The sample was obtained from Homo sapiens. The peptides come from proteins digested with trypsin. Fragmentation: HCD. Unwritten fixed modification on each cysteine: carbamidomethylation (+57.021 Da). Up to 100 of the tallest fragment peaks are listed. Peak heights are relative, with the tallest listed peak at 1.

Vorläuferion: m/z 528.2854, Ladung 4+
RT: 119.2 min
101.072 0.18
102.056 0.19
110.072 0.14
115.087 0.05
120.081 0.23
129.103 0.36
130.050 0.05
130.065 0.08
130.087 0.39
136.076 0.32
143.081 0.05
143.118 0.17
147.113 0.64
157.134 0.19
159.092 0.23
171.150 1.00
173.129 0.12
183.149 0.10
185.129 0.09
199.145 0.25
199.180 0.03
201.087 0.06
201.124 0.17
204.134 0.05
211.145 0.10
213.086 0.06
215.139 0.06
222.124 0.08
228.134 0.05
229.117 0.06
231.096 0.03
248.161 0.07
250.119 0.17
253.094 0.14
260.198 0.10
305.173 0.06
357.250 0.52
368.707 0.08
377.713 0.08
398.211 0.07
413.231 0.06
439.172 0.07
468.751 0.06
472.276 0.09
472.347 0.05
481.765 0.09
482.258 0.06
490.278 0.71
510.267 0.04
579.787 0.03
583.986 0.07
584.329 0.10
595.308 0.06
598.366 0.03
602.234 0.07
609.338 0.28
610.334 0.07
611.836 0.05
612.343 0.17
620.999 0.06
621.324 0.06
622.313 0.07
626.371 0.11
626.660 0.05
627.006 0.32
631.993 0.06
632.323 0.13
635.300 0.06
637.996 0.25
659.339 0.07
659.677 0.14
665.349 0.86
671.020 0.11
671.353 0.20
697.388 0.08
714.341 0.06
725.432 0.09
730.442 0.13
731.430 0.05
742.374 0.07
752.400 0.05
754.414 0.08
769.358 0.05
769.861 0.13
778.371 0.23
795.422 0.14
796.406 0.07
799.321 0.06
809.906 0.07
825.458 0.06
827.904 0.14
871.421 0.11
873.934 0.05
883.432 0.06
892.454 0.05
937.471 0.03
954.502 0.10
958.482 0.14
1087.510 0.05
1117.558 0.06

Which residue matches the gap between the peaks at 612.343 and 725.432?
Gap of 113.089 observed, consistent with residue mass 113.084 for leucine or isoleucine (L/I).

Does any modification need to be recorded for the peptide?
No, nothing to report.

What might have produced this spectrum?
VVQERLVQAEYWHDPIK
Assignment confidence: 99%

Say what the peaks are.
immonium Q 101.072; immonium E 102.056; immonium H 110.072; y_1-H2O 129.103; y_1-NH3 130.087; immonium Y 136.076; y_1 147.113; immonium W 159.092; a_2 171.150; b_2 199.145; y_2 260.198; y_5^2 305.173; y_3 357.250; y_6^2 398.211; int(WHD) 439.172; y_4 472.276; y_9^2 579.787; y_14^3 595.308; int(YWHD) 602.234; y_5 609.338; b_5 612.343; y_10-NH3^2 635.300; y_15^3 637.996; y_16^3 671.020; y_16^3+i 671.353; b_6 725.432; y_6 795.422; y_14^2 892.454; y_7 958.482